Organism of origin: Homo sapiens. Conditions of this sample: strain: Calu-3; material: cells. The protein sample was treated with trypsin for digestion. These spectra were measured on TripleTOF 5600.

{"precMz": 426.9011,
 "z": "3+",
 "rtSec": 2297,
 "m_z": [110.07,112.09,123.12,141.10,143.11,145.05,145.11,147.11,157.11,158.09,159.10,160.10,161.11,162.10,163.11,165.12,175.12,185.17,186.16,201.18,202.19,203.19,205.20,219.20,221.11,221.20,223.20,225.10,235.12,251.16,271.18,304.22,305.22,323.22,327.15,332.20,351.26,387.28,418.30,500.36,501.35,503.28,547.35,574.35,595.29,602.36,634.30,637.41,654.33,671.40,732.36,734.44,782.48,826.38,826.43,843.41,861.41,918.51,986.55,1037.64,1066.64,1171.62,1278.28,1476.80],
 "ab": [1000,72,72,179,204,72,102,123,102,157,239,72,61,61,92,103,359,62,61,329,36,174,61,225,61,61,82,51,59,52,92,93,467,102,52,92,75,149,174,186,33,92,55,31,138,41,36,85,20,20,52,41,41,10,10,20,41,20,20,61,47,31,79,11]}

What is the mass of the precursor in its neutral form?
1277.681 Da. Working: subtract the proton mass 1.00728 from the m/z, then multiply by 3.

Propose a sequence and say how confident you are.
[iTRAQ8plex]-IEHSFWR
Certainty: 0.98

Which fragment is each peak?
imm(H) 110.07, imm(R-NH3) 112.09, y1-H2O 157.11, y1-NH3 158.09, y1 175.12, tag ion 305.22, b1 418.30, b2 547.35, y4 595.29, y5 732.36, y6-H2O 843.41, y6 861.41, b5 918.51

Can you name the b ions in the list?
b1, b2 and b5.